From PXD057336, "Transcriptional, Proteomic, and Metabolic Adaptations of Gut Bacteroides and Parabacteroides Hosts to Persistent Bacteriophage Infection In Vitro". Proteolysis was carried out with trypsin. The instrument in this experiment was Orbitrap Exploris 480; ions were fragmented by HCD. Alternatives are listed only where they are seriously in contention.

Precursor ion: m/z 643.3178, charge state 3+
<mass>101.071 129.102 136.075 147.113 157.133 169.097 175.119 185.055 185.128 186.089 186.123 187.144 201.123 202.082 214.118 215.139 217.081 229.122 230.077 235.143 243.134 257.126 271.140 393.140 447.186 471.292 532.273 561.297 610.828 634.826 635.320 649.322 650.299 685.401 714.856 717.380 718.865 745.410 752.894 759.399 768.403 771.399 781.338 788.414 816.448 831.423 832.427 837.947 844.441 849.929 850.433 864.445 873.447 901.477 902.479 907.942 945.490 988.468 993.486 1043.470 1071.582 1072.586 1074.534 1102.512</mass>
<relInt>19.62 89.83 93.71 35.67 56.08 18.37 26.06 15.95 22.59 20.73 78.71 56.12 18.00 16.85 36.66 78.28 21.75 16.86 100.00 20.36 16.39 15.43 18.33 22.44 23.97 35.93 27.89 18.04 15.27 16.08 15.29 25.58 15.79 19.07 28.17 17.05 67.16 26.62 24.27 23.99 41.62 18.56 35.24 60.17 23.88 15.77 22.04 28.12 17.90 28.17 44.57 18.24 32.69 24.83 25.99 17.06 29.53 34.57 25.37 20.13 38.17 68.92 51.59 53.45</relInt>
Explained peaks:
ion	m/z
b(2)	230.08
imm Y	136.08
y(1)-H2O	129.10
y(12)++	718.87
y(14)++ iso1	850.43
y(13)++	768.40
y(4)	471.29
y(1)	147.11
y(14)++	849.93
y(8)	993.49
y(13)-H2O++	759.40
b(3)	393.14
imm Q	101.07
y(7)	864.45
y(9)++	561.30
a(2)	202.08
y(10)++	610.83
What it could be:
1. DNYVSEVKETYEPVQK (prob. 0.90)
Modifications: none; Molecular formula: C85H130N20O31; Calculated monoisotopic mass: 1926.9211 Da; Precursor error: +5.4 ppm; Measured neutral mass: 1926.932 Da; Order not fixed by the main ion series: D1-N2, S5-E6, T10-E12, P13-Q15
Another precursor seems to contribute: ALNDNNLDELR [z=2] - y(1) 175.12, b(2) 185.13, y(4) 532.27, y(7) 873.45, y(8) 988.47, y(9) 1102.51